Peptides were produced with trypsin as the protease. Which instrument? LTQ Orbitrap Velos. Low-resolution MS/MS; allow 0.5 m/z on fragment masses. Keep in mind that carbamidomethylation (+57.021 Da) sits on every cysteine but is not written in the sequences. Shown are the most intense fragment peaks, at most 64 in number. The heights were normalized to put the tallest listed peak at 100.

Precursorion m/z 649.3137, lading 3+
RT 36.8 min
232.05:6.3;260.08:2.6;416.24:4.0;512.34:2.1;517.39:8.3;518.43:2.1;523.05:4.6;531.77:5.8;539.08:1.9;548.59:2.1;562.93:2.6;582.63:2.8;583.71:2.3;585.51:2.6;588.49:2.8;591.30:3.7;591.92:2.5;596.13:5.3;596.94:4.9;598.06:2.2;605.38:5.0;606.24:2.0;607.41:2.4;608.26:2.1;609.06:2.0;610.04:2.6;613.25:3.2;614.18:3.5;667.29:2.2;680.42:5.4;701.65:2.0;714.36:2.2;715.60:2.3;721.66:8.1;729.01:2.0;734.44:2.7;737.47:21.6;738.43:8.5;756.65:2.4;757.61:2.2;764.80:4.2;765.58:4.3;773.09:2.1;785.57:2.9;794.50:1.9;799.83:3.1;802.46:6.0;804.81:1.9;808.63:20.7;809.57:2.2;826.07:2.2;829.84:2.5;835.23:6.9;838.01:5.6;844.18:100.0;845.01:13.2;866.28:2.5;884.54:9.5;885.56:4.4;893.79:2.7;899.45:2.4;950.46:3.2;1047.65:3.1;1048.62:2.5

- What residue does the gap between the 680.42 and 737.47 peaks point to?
  The match is glycine (G): gap 57.05, residue mass 57.02.

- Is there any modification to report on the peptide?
  No, nothing to report.

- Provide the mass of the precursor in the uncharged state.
  The expression (m/z − 1.00728) × 3 evaluates to 1944.919 Da.

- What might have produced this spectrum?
  CVASSHEKYFGYTGALR
Estimated confidence: near certain

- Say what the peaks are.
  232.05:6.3 [unknown];260.08:2.6 [b(2)];416.24:4.0 [y(4)];512.34:2.1 [unknown];517.39:8.3 [y(5)];518.43:2.1 [y(5)+i];523.05:4.6 [unknown];531.77:5.8 [b(9)^2];539.08:1.9 [unknown];548.59:2.1 [unknown];562.93:2.6 [unknown];582.63:2.8 [unknown];583.71:2.3 [unknown];585.51:2.6 [unknown];588.49:2.8 [y(10)^2];591.30:3.7 [unknown];591.92:2.5 [unknown];596.13:5.3 [unknown];596.94:4.9 [unknown];598.06:2.2 [unknown];605.38:5.0 [b(10)^2];606.24:2.0 [unknown];607.41:2.4 [unknown];608.26:2.1 [unknown];609.06:2.0 [unknown];610.04:2.6 [unknown];613.25:3.2 [unknown];614.18:3.5 [unknown];667.29:2.2 [unknown];680.42:5.4 [y(6)];701.65:2.0 [unknown];714.36:2.2 [unknown];715.60:2.3 [unknown];721.66:8.1 [y(12)^2];729.01:2.0 [unknown];734.44:2.7 [unknown];737.47:21.6 [y(7)];738.43:8.5 [y(7)+i];756.65:2.4 [unknown];757.61:2.2 [unknown];764.80:4.2 [unknown];765.58:4.3 [unknown];773.09:2.1 [unknown];785.57:2.9 [unknown];794.50:1.9 [unknown];799.83:3.1 [unknown];802.46:6.0 [unknown];804.81:1.9 [unknown];808.63:20.7 [y(14)^2];809.57:2.2 [unknown];826.07:2.2 [unknown];829.84:2.5 [unknown];835.23:6.9 [unknown];838.01:5.6 [unknown];844.18:100.0 [y(15)^2];845.01:13.2 [unknown];866.28:2.5 [unknown];884.54:9.5 [y(8)];885.56:4.4 [y(8)+i];893.79:2.7 [unknown];899.45:2.4 [b(8)];950.46:3.2 [unknown];1047.65:3.1 [y(9)];1048.62:2.5 [y(9)+i]